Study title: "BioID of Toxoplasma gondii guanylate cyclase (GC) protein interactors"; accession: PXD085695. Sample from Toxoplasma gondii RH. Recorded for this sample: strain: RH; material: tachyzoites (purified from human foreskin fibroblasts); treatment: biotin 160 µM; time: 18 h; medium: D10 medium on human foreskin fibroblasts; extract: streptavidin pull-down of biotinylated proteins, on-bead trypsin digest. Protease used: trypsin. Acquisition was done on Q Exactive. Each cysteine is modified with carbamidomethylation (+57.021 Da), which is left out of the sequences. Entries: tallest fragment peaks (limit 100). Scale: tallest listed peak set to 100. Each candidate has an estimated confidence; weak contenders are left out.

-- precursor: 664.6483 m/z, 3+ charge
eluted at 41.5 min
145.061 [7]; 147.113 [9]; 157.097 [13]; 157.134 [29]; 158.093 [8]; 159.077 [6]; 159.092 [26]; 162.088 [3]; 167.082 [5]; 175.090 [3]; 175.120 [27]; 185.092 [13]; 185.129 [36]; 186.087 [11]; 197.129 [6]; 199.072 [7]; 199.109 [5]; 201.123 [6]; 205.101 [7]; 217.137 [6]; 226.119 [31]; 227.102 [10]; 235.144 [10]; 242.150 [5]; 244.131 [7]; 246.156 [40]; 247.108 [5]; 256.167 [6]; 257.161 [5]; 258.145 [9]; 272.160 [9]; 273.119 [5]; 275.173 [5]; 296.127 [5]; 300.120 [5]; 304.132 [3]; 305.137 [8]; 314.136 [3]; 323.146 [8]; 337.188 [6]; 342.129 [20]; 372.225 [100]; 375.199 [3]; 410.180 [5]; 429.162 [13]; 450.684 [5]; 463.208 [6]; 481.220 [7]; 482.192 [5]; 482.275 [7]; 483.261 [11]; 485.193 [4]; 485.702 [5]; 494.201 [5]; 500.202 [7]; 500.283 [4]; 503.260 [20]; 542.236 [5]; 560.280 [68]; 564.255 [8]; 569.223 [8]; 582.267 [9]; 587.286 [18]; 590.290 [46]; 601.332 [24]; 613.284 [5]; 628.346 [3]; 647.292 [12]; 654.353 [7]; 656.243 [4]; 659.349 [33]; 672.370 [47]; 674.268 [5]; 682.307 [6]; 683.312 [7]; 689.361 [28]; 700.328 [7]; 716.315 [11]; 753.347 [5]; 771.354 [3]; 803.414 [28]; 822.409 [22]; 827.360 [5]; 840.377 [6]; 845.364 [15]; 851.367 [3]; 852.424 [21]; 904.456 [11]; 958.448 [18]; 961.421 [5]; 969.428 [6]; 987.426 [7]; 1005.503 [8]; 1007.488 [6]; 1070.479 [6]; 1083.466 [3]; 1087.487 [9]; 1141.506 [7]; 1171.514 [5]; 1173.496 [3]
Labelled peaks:
  147.11 y1
  157.13 a2
  185.13 b2
  257.16 y2-H2O
  258.15 y2-NH3
  272.16 b3
  275.17 y2
  296.13 int SPE-H2O
  304.13 int TMA
  314.14 int SPE
  342.13 int PED
  372.23 y3
  429.16 int SPED
  482.28 y4-H2O
  483.26 y4-NH3
  500.20 int PEDSA
  500.28 y4
  503.26 y9++
  601.33 y5
  613.28 b6
  654.35 y6-H2O
  672.37 y6
  682.31 b7-H2O
  753.35 b8-H2O
  771.35 b8
  803.41 y7
  840.38 b9-H2O
  904.46 y8
  969.43 b10-H2O
  987.43 b10
  1005.50 y9
  1070.48 b11-H2O
  1171.51 b12-H2O
Hits: {"LASPEDSASETTMATQPQK": "99%"}
PTMs: none | Bond coverage: 13 of 18 | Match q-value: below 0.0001 | From protein: GAP45 (BN1205_064420, A0A0F7V9A2) | Location: 161-179 | Neutral mass: 1990.923 Da | Stretches of unproven order: L1-A2, P4-D6, S7-A8, S9-E10